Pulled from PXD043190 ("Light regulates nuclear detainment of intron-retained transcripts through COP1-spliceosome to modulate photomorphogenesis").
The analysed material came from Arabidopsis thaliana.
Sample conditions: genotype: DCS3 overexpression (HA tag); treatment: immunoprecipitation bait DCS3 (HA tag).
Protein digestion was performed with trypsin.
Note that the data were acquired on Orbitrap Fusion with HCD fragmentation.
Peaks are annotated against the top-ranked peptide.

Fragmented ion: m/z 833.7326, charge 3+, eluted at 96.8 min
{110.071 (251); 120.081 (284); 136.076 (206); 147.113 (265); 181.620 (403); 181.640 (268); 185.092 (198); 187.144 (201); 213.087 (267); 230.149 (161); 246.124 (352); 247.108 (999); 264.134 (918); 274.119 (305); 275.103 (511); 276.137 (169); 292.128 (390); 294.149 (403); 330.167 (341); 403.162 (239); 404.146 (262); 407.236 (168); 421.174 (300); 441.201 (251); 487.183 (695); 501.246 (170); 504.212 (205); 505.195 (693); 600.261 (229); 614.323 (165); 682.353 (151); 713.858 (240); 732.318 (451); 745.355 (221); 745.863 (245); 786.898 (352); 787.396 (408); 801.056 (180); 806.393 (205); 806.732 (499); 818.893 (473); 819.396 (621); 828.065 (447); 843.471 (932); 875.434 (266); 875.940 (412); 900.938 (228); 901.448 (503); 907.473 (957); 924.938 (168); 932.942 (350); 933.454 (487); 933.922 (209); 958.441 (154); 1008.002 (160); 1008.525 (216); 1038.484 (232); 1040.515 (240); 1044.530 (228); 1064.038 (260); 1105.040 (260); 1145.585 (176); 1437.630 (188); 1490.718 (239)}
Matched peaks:
147.113 y1
294.149 y2
407.236 y3
682.353 y5
907.473 y7
1044.530 y8
1145.585 y9
745.355 y12^2
818.893 y13^2
875.434 y14^2
932.942 y15^2
292.128 b2
421.174 b3
230.149 y2-CH4SO
276.137 y2-H2O
843.471 y7-CH4SO
786.898 y13-CH4SO^2
274.119 b2-H2O
275.103 b2-NH3
403.162 b3-H2O
404.146 b3-NH3
504.212 b4-H2O
505.195 b4-NH3
732.318 b6-H2O
1437.630 b12-H2O
1038.484 b17-NH3^2
264.134 a2
828.065 precursor-NH3^3
330.167 internal TLD
501.246 internal PQFQ
110.071 immonium H
120.081 immonium F
136.076 immonium Y
745.863 y12^2 iso1
787.396 y13-CH4SO^2 iso1
819.396 y13^2 iso1
875.940 y14^2 iso1
Suggested sequence: QYETLDLFTNETHPQFQLM[Oxidation]K
Confidence: very strong
Alternatives: -
Mods: oxidation on M19 | Molecular formula: C112H167N27O36S | Monoisotopic mass: 2498.1788 Da | Precursor error: -1.1 ppm | Matched intensity: 62% | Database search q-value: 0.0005 | Residues the ladder does not order: Q1-Y2, T4-L5, T9-E11, P14-Q15, F16-Q17